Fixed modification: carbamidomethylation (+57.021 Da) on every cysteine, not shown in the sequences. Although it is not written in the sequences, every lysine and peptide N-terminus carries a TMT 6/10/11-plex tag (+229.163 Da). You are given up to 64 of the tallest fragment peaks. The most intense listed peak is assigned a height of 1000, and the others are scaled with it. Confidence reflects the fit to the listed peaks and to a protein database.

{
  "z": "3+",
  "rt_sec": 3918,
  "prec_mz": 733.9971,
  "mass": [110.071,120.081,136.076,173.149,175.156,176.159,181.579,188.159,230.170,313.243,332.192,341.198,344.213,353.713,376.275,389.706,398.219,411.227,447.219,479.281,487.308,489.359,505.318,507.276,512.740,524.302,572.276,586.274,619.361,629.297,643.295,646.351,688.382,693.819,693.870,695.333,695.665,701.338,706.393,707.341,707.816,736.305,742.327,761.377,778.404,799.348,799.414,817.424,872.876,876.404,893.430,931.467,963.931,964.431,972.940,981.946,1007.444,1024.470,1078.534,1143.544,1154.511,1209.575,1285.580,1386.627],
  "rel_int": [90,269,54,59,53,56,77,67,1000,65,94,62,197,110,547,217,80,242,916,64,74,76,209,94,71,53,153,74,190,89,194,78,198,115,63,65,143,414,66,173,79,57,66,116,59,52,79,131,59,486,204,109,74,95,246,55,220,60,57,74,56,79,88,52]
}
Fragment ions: 376.275 [y1 +K] | 505.318 [y2 +E] | 619.361 [y3 +N] | 344.213 [b1 +N] | 507.276 [b2 +Y] | 332.192 [b3++ +R] | 778.404 [b4 +D] | 389.706 [b4++] | 893.430 [b5 +D] | 447.219 [b5++] | 1024.470 [b6 +M] | 512.740 [b6++] | 586.274 [b7++ +F] | 1285.580 [b8 +N] | 643.295 [b8++] | 707.816 [b9++ +E] | 487.308 [y2-H2O] | 688.382 [y4-H3PO4] | 817.424 [y5-H3PO4] | 931.467 [y6-H3PO4] | 1078.534 [y7-H3PO4] | 1209.575 [y8-H3PO4] | 646.351 [b3-NH3] | 761.377 [b4-NH3] | 876.404 [b5-NH3] | 1007.444 [b6-NH3] | 1154.511 [b7-NH3] | 742.327 [b10-H3PO4++] | 799.348 [b11-H3PO4++] | 479.281 [a2] | 701.338 [precursor-H3PO4+++] | 120.081 [immonium F] | 136.076 [immonium Y] | 230.170 [cleaved tag]
Call: NYRDDMFNES(+79.97)NEK
ID confidence: 99%
Elemental formula: C84[13C]8H141N22[15N]2O34PS
Calculated mass: 2198.9709 Da
Mass error: -0.7 ppm
Bonds covered: 12 of 12
Species: Plasmodium falciparum
Neutral mass: 2198.969 Da
Residues the ladder does not order: none

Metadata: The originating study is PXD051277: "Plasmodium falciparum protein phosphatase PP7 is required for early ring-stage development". The analysed material came from Plasmodium falciparum 3D7. Conditions of this sample: strain: 3D7 DiCre PP7-HA:loxP; material: schizonts (saponin-lysed parasite pellet); medium: RPMI 1640 with Albumax II in human erythrocytes; extract: SMOAC phosphopeptide enrichment, basic reversed-phase fractionation; tmt channels: vehicle (DMSO) vs rapamycin-induced PP7 disruption, 5 each; fraction: fraction 4. Digestion: trypsin. Setup: Orbitrap Eclipse, HCD.